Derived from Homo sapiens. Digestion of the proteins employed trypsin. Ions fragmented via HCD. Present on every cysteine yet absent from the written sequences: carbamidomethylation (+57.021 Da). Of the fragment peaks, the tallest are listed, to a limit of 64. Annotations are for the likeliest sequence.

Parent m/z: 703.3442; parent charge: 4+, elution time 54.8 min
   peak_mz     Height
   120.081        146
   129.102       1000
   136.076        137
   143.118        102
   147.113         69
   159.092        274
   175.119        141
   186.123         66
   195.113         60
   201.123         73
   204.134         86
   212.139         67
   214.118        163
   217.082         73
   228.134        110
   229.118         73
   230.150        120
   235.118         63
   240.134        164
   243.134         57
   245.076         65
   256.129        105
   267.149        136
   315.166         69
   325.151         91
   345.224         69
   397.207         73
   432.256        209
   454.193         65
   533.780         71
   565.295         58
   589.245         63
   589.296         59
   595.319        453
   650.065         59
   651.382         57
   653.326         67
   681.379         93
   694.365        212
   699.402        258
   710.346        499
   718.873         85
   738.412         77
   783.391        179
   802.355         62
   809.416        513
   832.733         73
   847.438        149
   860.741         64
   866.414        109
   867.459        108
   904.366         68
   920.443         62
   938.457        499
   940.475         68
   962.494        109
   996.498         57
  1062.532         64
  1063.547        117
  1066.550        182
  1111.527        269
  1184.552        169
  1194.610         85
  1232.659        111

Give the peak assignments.
175.119 y1, 345.224 y3, 432.256 y4, 595.319 y5, 710.346 y6, 809.416 y7, 938.457 y8, 1066.550 y9, 533.780 y9++, 1194.610 y10, 718.873 y12++, 783.391 y13++, 847.438 y14++, 565.295 y14+++, 940.475 y15++, 1184.552 y19++, 832.733 y20+++, 866.414 y21+++, 650.065 y21++++, 214.118 b2, 315.166 b3, 802.355 b7, 920.443 y8-H2O, 589.296 y10-NH3++, 653.326 y11-H2O++, 186.123 a2, 201.123 VT internal, 212.139 TK-H2O internal, 217.082 DE-CO internal, 229.118 EV internal, 230.150 TK internal, 243.134 EL internal, 245.076 DE internal, 136.076 imm(Y), 159.092 imm(W)

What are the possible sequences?
[+43.0058]-AVTKDEDEWKELEQKEVDYSGLR, near certain